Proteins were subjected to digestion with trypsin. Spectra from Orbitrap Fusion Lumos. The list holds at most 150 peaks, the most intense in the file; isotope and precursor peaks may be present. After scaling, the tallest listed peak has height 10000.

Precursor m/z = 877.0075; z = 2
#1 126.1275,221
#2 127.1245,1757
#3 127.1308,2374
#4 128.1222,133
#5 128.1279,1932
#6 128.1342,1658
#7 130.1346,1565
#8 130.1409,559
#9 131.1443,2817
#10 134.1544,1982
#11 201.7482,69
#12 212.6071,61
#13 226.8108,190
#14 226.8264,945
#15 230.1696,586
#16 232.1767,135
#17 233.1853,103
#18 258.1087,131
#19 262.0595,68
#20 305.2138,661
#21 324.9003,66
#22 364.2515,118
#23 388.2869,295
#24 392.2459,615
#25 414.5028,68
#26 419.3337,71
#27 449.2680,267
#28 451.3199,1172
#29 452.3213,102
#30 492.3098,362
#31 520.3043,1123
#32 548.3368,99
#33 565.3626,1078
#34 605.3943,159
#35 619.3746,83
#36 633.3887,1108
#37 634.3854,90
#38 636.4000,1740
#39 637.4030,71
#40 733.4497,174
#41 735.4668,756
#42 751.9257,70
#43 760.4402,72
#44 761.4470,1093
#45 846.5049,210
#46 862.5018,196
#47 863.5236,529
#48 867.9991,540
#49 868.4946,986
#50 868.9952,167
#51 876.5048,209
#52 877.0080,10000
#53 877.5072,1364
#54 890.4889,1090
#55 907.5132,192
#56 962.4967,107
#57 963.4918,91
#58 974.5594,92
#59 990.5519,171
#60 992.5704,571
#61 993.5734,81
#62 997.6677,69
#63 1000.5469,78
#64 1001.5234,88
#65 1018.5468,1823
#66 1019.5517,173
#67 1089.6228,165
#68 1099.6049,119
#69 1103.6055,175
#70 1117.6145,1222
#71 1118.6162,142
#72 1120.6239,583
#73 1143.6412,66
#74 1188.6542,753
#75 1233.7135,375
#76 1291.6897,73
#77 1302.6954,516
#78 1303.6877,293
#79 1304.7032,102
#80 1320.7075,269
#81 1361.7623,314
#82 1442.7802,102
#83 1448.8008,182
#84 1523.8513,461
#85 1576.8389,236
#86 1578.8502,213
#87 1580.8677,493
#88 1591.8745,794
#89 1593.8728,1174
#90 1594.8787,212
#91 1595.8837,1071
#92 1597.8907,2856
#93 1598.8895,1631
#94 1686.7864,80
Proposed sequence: [+304.2071]-SGALQEQVANK[+304.2071]
P(correct): 99%
Calculated monoisotopic mass: 1752.0027 Da
Share of listed intensity explained: 78%
Bonds covered: 10 of 10
Stretches of unproven order: none
Peaks accounted for: prec(2+) = 877.0080, reporter ion = 131.1443, reporter ion = 127.1308, reporter ion = 134.1544, reporter ion = 128.1279, b7 = 1018.5468, reporter ion = 127.1245, y3 = 636.4000, reporter ion = 128.1342, reporter ion = 130.1346, prec(2+)+i = 877.5072, b8 = 1117.6145, y1 = 451.3199, b3 = 520.3043, b4 = 633.3887, b5 = 761.4470, b6 = 890.4889, y2 = 565.3626, prec-NH3(2+) = 868.4946, y4 = 735.4668, b9 = 1188.6542, intact tag = 305.2138, b1 = 392.2459, y7 = 1120.6239, y6 = 992.5704, reporter ion = 130.1409, prec-H2O(2+) = 867.9991, y5 = 863.5236, b10 = 1302.6954, y8 = 1233.7135, a3 = 492.3098, y10 = 1361.7623, b10+i = 1303.6877, b2 = 449.2680, reporter ion = 126.1275, y5-NH3 = 846.5049, y7-NH3 = 1103.6055, a5 = 733.4497, b7+i = 1019.5517, a7 = 990.5519, prec-NH3(2+)+i = 868.9952, a8 = 1089.6228, a4 = 605.3943, b8+i = 1118.6162, reporter ion = 128.1222, int. QE = 258.1087, b8-H2O = 1099.6049, a1 = 364.2515, y1+i = 452.3213, y2-NH3 = 548.3368, y6-H2O = 974.5594, b7-NH3 = 1001.5234, y3-NH3 = 619.3746, y6+i = 993.5734, y3+i = 637.4030